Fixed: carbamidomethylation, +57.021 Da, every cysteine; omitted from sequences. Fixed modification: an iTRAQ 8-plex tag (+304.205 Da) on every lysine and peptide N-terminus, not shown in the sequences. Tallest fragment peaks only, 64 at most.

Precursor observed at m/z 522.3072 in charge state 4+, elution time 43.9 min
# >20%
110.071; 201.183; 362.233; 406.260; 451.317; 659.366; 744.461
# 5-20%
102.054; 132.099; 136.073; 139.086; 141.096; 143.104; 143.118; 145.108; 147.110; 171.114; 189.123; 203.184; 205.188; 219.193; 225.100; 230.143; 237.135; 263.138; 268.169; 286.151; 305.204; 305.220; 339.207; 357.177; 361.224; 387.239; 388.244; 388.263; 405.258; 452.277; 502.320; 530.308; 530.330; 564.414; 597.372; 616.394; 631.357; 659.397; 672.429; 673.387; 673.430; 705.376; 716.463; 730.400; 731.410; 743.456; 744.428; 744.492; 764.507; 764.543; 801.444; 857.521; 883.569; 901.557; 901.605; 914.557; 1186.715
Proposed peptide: GPAEAAVDAVHSLLK
Chance of being right: 0.99
Close rivals: none
Mods: only the fixed ones
Backbone bonds with an ion: 9 of 14
Neutral mass: 2085.200 Da
Order not fixed by the main ion series: P2-A3, D8-H11
Fragment ions: 451.317 is y1+; 764.507 is y4+; 1186.715 is y8+; 362.233 is b1+; 530.330 is b3+; 659.366 is b4+; 730.400 is b5+; 801.444 is b6+; 705.376 is b12++; 883.569 is y5-H2O+; 502.320 is a3+; 357.177 is int(AAVD); 102.054 is imm(E); 110.071 is imm(H)

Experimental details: Species: Arachis hypogaea. Recorded for this sample: run type: fraction series; material: shell; extract: high-pH reversed-phase peptide fraction; itraq channels: mixed treatment conditions. Protein cleavage by trypsin. These spectra were measured on TripleTOF 5600.